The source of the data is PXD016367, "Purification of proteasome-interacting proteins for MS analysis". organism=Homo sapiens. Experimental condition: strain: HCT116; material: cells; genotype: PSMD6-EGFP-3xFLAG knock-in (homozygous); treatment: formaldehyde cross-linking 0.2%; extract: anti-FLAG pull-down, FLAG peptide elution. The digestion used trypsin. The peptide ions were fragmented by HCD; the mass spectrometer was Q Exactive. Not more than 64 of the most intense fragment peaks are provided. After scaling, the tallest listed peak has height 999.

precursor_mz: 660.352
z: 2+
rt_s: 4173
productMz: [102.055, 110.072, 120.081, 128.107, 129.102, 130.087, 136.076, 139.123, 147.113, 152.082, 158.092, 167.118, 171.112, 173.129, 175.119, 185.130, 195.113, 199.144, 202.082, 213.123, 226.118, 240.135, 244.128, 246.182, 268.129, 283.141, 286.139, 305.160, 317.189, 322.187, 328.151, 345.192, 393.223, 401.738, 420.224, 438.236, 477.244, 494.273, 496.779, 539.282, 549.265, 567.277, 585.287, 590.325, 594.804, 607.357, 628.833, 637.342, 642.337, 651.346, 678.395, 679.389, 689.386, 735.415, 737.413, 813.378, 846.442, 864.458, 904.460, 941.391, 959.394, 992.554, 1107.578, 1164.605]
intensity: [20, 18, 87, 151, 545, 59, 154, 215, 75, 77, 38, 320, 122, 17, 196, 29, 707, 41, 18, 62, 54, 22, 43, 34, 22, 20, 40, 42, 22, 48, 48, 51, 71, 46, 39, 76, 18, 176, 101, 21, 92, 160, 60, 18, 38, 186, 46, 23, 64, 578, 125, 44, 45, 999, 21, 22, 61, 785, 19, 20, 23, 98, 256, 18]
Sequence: [Acetyl]-IGDKEGALTAFR
Certainty: high
Lower-ranked matches: none close
PTMs: acetylation on the N-terminus | Formula: C58H94N16O19 | Cleavages seen: 11 of 11 | From protein: 26S proteasome non-ATPase regulatory subunit 6 (PSMD6, Q15008) | Residues: 114-125 | Taxon: Homo sapiens | Residues whose order the peaks leave open: none
Peak annotations: 735.415 (y7) | 864.458 (y8) | 195.113 (b2-H2O) | 651.346 (p-H2O²⁺) | 1107.578 (y10) | 175.119 (y1) | 607.357 (y5) | 494.273 (y4) | 567.277 (b5-H2O) | 128.107 (a1) | 678.395 (y6) | 496.779 (y9²⁺) | 992.554 (y9) | 120.081 (imm(F)) | 438.236 (b4-H2O) | 393.223 (y3) | 213.123 (b2) | 846.442 (y8-H2O) | 585.287 (b5) | 328.151 (b3) | 322.187 (y2) | 244.128 (internal DK) | 305.160 (y2-NH3) | 158.092 (y1-NH3) | 185.130 (a2) | 102.055 (imm(E)) | 477.244 (y4-NH3) | 1164.605 (y11) | 590.325 (y5-NH3)